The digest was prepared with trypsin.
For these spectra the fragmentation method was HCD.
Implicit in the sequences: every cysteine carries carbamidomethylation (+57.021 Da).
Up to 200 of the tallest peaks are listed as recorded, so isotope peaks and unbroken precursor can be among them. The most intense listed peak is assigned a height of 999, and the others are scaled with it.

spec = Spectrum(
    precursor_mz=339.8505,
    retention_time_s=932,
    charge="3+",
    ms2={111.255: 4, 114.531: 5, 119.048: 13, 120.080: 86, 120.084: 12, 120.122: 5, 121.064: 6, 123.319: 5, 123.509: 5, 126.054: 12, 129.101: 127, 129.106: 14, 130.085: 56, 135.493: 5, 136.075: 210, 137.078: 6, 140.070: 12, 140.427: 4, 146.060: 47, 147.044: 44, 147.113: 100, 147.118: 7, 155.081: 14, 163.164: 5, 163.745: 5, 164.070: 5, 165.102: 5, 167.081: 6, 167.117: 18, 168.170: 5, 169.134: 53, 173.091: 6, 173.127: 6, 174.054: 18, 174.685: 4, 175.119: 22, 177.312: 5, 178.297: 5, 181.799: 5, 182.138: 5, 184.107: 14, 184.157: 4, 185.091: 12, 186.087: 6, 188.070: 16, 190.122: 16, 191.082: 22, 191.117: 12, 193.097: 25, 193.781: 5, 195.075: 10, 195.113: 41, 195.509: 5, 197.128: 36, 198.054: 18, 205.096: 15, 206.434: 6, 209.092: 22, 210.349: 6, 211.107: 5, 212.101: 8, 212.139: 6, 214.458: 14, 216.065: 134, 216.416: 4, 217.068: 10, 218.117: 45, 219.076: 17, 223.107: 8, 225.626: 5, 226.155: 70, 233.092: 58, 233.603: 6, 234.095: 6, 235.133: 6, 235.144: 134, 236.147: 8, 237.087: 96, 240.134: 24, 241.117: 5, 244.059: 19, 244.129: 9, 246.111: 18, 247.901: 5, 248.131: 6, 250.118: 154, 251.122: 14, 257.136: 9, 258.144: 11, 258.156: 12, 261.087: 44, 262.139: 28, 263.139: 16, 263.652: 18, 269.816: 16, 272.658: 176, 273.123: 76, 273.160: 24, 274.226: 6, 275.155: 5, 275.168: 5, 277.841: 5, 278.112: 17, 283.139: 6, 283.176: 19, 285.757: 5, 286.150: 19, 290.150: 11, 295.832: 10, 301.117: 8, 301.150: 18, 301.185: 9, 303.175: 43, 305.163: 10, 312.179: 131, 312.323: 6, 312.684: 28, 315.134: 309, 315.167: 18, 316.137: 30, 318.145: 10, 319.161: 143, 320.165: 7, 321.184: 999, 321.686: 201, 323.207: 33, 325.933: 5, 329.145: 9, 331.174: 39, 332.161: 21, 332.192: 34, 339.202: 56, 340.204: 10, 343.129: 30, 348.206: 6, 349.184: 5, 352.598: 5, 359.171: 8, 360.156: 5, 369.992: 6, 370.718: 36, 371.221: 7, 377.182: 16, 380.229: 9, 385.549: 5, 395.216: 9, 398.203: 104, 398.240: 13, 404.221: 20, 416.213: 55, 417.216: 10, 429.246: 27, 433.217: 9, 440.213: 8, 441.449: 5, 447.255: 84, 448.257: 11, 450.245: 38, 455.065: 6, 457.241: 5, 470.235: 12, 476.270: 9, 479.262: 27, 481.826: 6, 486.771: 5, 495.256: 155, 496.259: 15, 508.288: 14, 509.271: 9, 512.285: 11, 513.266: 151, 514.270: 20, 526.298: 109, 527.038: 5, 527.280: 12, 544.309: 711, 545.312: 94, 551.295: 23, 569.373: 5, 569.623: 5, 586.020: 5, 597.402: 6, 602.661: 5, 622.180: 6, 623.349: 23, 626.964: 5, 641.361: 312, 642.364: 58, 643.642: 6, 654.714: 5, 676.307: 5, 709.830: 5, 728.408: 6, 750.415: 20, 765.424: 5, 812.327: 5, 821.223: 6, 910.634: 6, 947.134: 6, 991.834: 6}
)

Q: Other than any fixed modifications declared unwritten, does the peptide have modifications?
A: No, there is none to report.

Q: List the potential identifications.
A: NYVPPKGDK
Reliability: 99%

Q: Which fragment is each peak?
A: 147.113 -> y1, 262.139 -> y2, 319.161 -> y3, 447.255 -> y4, 544.309 -> y5, 272.658 -> y5(2+), 641.361 -> y6, 321.184 -> y6(2+), 214.458 -> y6(3+), 370.718 -> y7(2+), 278.112 -> b2, 377.182 -> b3, 129.101 -> y1-H2O, 130.085 -> y1-NH3, 244.129 -> y2-H2O, 301.150 -> y3-H2O, 429.246 -> y4-H2O, 526.298 -> y5-H2O, 527.280 -> y5-NH3, 263.652 -> y5-H2O(2+), 623.349 -> y6-H2O, 312.179 -> y6-H2O(2+), 261.087 -> b2-NH3, 359.171 -> b3-H2O, 360.156 -> b3-NH3, 250.118 -> a2, 349.184 -> a3, 509.271 -> precursor(2+), 167.117 -> internal-PP-CO, 169.134 -> internal-VP-CO, 195.113 -> internal-PP, 197.128 -> internal-VP, 226.155 -> internal-PK, 235.144 -> internal-YV-CO, 263.139 -> internal-YV, 283.176 -> internal-PKG, 323.207 -> internal-PPK, 380.229 -> internal-PPKG, 398.203 -> internal-PKGD, 457.241 -> internal-YVPP, 495.256 -> internal-PPKGD, 136.075 -> Y immonium, 137.078 -> Y immonium iso1, 236.147 -> internal-YV-CO iso1, 251.122 -> a2 iso1, 273.160 -> y5(2+) iso1, 312.684 -> y6-H2O(2+) iso1, 320.165 -> y3 iso1, 321.686 -> y6(2+) iso1, 371.221 -> y7(2+) iso1, 448.257 -> y4 iso1, 496.259 -> internal-PPKGD iso1, 545.312 -> y5 iso1, 642.364 -> y6 iso1